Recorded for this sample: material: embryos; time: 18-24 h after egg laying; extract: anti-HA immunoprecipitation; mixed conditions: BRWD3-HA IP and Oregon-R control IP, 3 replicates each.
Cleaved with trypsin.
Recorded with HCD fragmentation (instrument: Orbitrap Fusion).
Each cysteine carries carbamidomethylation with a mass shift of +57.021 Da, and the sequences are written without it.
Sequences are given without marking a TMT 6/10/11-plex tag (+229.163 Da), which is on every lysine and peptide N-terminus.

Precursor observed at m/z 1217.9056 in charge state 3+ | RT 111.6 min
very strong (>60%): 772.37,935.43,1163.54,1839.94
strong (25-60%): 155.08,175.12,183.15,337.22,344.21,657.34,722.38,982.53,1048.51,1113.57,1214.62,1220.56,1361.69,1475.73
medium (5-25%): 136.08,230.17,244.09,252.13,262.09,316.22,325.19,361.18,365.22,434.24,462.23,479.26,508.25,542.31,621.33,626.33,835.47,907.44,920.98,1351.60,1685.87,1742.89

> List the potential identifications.
1. NPTDDYLDGMM[+15.9949]NEAPGPINFTMFLTLFGER - 95%

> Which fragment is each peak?
136.08: imm. Y; 155.08: int PG; 175.12: y1; 230.17: cleaved tag; 244.09: int NE; 252.13: int PGP; 262.09: int M[+15.9949]N; 316.22: a1; 325.19: int PIN; 344.21: b1; 361.18: y3; 365.22: int PGPI; 479.26: int PGPIN; 508.25: y4; 542.31: b3; 621.33: y5; 626.33: int PGPINF; 657.34: b4; 722.38: y6; 772.37: b5; 835.47: y7; 907.44: a6; 935.43: b6; 982.53: y8; 1048.51: b7; 1113.57: y9; 1163.54: b8; 1214.62: y10; 1220.56: b9; 1351.60: b10; 1361.69: y11; 1475.73: y12; 1685.87: y14; 1742.89: y15; 1839.94: y16

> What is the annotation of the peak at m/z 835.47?
m/z: 835.47 | Ion: y7 | Description: the last 7 residues (LTLFGER), charge 1+

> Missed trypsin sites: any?
No.

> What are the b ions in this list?
b1, b3, b4, b5, b6, b7, b8, b9 and b10.